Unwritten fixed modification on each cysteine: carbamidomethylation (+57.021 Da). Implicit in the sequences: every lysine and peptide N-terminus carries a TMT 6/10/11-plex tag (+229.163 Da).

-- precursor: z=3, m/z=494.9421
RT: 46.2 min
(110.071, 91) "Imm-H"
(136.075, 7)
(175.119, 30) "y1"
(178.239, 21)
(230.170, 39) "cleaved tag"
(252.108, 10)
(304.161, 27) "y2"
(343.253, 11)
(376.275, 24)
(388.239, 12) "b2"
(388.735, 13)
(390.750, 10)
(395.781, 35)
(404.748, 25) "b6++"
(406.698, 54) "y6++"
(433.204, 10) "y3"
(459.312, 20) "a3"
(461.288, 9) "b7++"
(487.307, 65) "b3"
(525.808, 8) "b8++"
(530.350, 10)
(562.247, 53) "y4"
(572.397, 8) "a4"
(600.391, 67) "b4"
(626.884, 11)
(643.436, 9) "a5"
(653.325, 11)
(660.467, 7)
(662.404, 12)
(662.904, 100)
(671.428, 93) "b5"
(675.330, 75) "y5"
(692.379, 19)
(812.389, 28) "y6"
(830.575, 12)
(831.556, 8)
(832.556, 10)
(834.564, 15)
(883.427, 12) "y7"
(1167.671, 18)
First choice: TGVLAHLEEER
Estimated confidence: 99%
Precursor error: +0.3 ppm | Matched intensity: 67% | Protein: Myosin heavy chain 11 (MYH11, A0ABI7XLU1) | Protein positions: 779-789 | Measured neutral mass: 1481.804 Da | Order not shown by the fragments: T1-G2

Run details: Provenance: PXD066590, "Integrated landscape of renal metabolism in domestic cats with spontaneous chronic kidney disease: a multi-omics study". The sample was taken from Felis catus. The sample: material: kidney medulla. The protease used was trypsin. The instrument used was Orbitrap Fusion Lumos.